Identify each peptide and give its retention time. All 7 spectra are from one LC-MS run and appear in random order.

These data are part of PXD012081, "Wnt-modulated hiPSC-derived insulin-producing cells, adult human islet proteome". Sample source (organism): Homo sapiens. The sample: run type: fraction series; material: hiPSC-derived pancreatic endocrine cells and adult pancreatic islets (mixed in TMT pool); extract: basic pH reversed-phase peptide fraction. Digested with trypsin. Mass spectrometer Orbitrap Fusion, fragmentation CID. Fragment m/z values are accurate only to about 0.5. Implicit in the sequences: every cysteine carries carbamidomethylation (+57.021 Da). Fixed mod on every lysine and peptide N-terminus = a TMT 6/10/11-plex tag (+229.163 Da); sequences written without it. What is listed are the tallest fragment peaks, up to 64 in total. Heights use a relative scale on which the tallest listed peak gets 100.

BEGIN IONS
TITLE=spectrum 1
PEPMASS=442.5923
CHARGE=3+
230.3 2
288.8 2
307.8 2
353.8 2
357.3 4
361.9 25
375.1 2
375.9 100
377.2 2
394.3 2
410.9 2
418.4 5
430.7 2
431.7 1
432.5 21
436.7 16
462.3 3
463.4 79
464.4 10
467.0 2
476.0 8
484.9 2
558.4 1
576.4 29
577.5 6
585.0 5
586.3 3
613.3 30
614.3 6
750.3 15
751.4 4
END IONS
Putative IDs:
- YGYHISK, probability 0.99
Identified fragments:
463.4	y(2)
576.4	y(3)
357.3	y(4)++
613.3	b(3)
750.3	b(4)
375.9	b(4)++
432.5	b(5)++
476.0	b(6)++
436.7	p-H2O+++
464.4	y(2) M+1
577.5	y(3) M+1
614.3	b(3) M+1
751.4	b(4) M+1
RT: 46.2 min

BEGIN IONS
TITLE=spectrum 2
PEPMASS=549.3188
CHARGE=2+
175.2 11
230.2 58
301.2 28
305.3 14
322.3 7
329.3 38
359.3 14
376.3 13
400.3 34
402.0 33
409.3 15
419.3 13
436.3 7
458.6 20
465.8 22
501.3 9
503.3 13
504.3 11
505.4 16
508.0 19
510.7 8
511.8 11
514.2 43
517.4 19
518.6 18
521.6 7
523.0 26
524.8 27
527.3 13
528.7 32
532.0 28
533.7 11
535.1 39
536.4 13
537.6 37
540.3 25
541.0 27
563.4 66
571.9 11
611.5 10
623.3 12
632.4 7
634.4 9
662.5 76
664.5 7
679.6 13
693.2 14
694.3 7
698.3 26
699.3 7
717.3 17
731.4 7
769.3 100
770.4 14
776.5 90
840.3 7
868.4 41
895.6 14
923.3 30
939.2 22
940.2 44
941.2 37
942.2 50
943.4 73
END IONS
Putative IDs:
- VAYVNFR, probability 0.99
Identified fragments:
175.2	y(1)
322.3	y(2)
436.3	y(3)
535.1	y(4)
698.3	y(5)
769.3	y(6)
329.3	b(1)
400.3	b(2)
563.4	b(3)
662.5	b(4)
776.5	b(5)
305.3	y(2)-NH3
419.3	y(3)-NH3
301.2	a(1)
540.3	p-H2O++
699.3	y(5) M+1
770.4	y(6) M+1
RT: 66.5 min

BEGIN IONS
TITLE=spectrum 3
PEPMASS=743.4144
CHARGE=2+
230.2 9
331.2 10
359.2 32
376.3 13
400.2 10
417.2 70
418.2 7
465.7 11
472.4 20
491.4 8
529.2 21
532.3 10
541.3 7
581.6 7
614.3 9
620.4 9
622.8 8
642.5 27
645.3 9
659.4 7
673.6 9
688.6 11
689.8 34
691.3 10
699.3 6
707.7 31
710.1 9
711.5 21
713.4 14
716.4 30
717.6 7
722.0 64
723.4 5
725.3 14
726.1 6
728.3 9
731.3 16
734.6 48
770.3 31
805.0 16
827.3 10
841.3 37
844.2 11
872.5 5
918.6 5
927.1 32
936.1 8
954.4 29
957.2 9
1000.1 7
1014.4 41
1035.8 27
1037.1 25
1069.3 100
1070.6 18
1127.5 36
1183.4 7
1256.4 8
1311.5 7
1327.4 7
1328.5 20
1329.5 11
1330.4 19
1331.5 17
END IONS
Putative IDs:
- ELGLQAIDNQR, probability 0.99
Identified fragments:
417.2	y(3)
532.3	y(4)
645.3	y(5)
716.4	y(6)
844.2	y(7)
957.2	y(8)
1014.4	y(9)
1127.5	y(10)
359.2	b(1)
472.4	b(2)
529.2	b(3)
642.5	b(4)
770.3	b(5)
841.3	b(6)
954.4	b(7)
1069.3	b(8)
1183.4	b(9)
1311.5	b(10)
400.2	y(3)-NH3
699.3	y(6)-NH3
827.3	y(7)-NH3
331.2	a(1)
614.3	a(4)
734.6	p-H2O++
418.2	y(3) M+1
717.6	y(6) M+1
RT: 74.3 min

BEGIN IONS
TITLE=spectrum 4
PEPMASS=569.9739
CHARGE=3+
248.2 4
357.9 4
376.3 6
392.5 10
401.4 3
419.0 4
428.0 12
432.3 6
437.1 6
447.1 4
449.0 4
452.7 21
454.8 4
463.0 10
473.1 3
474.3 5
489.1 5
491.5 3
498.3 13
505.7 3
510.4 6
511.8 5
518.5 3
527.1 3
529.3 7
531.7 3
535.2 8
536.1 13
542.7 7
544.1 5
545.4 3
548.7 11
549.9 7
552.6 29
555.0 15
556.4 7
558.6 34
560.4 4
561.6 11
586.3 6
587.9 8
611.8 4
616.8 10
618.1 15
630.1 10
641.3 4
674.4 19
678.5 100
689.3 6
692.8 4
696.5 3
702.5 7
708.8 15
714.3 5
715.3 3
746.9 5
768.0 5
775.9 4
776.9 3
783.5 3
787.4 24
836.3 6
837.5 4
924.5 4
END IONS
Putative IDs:
- WGIQSAM[+15.9949]NTSIVR, probability 0.99
Identified fragments:
474.3	y(4)
689.3	y(6)
561.6	y(10)++
586.3	b(3)
714.3	b(4)
428.0	b(6)-H2O++
708.8	b(11)-H2O++
558.6	b(8)-H2O++ or a(3)
618.1	b(9)++ or y(11)++
RT: 92.4 min

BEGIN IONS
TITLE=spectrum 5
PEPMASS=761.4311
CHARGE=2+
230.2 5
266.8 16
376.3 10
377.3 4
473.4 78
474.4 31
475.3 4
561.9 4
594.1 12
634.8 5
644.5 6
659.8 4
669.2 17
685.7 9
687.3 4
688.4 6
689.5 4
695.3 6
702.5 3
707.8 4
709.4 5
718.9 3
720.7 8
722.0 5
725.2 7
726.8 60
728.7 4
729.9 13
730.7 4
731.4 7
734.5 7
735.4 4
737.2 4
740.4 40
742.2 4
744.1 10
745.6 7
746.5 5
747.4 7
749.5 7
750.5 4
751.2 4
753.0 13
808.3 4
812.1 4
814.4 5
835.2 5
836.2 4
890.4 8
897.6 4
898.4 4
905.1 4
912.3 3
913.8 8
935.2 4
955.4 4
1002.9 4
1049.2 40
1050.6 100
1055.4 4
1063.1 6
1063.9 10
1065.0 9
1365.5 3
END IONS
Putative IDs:
- LSEEFVDPK, probability 0.90
Identified fragments:
376.3	y(1)
473.4	y(2)
687.3	y(4)
688.4	b(4)
377.3	y(1) M+1
474.4	y(2) M+1
RT: 100.0 min

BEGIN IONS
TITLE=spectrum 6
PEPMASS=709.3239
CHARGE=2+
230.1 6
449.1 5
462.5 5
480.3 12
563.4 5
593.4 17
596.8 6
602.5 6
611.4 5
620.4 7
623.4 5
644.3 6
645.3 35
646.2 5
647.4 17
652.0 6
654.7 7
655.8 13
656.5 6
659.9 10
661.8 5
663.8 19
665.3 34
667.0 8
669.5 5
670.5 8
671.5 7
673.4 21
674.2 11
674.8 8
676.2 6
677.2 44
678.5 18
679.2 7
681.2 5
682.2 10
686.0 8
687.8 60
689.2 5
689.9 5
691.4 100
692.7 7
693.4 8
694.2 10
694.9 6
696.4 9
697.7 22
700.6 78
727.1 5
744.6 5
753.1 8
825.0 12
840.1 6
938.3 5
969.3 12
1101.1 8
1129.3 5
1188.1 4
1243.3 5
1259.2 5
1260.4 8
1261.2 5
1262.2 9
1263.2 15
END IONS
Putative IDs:
- SYICSECNR, probability 0.99
Identified fragments:
449.1	y(3)
665.3	y(5)
825.0	y(6)
938.3	y(7)
480.3	b(2)
593.4	b(3)
753.1	b(4)
969.3	b(6)
1129.3	b(7)
1243.3	b(8)
700.6	p-H2O++
RT: 24.2 min

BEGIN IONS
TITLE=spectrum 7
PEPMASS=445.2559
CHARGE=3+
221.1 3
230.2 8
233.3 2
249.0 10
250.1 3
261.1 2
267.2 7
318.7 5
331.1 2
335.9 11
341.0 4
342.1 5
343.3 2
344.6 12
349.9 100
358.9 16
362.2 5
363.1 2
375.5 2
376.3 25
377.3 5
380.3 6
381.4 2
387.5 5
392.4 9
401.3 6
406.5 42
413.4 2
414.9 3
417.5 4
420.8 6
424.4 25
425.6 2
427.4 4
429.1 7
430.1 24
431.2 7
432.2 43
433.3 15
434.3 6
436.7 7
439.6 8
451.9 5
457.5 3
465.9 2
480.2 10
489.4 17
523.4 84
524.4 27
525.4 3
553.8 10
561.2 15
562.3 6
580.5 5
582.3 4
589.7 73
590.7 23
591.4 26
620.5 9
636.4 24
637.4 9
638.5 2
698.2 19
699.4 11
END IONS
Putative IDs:
- SDEHIFK, probability 0.95
Identified fragments:
376.3	y(1)
523.4	y(2)
636.4	y(3)
451.9	y(5)++
432.2	b(2)
561.2	b(3)
698.2	b(4)
349.9	b(4)++
406.5	b(5)++
480.2	b(6)++
439.6	p-H2O+++
377.3	y(1) M+1
433.3	b(2) M+1
524.4	y(2) M+1
562.3	b(3) M+1
637.4	y(3) M+1
699.4	b(4) M+1
RT: 47.3 min